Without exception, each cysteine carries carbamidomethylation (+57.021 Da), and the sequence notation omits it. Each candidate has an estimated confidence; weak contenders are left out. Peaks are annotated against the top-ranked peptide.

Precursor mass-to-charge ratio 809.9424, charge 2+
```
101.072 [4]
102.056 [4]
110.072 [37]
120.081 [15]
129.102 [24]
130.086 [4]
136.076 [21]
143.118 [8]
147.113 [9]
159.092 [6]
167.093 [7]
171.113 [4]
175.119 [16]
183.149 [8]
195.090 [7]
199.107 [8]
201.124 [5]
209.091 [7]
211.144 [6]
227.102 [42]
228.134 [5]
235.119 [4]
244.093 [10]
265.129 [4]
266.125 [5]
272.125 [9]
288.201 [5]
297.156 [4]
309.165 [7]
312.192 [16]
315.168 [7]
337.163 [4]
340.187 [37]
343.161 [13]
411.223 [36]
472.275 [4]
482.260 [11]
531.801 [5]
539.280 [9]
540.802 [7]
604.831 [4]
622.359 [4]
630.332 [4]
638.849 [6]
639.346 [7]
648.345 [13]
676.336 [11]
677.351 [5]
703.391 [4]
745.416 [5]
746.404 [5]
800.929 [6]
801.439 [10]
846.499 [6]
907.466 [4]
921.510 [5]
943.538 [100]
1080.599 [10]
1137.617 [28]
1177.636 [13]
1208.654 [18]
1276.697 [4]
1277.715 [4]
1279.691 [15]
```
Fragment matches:
175.119 → y1 +R
288.201 → y2 +L
943.538 → y8
472.275 → y8^2+
1080.599 → y9 +H
540.802 → y9^2+
1137.617 → y10 +G
1208.654 → y11 +A
604.831 → y11^2+
1279.691 → y12 +A
745.416 → y14^2+ +PI
227.102 → b2 +(+27.99)-TP
340.187 → b3 +I
411.223 → b4 +A
482.260 → b5 +A
539.280 → b6 +G
676.336 → b7 +H
531.801 → y9-18^2+
209.091 → b2-18
102.056 → a1
199.107 → a2
312.192 → a3
648.345 → a7
800.929 → p-18^2+
183.149 → internal PI-28
211.144 → internal PI
228.134 → internal NL
235.119 → internal HP
266.125 → internal AGH
337.163 → internal AAGH
110.072 → Imm-H
Candidate: (+27.99)-TPIAAGHPSMNLLLR - high, 85%; else other - very low, 15%
Backbone bonds with an ion: 9 of 14 | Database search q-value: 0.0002 | Protein: Isocitrate dehydrogenase [NAD] subunit alpha, mitochondrial (Idh3a, Q9D6R2) | Neutral mass: 1617.870 Da | Residues the ladder does not order: P8-L13

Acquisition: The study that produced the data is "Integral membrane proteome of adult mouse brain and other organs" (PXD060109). Source species: Mus musculus. Recorded for this sample: genotype: wild type; material: skeletal muscle; extract: integral membrane fraction (carbonate-extracted); time: adult. Digestion enzyme: trypsin.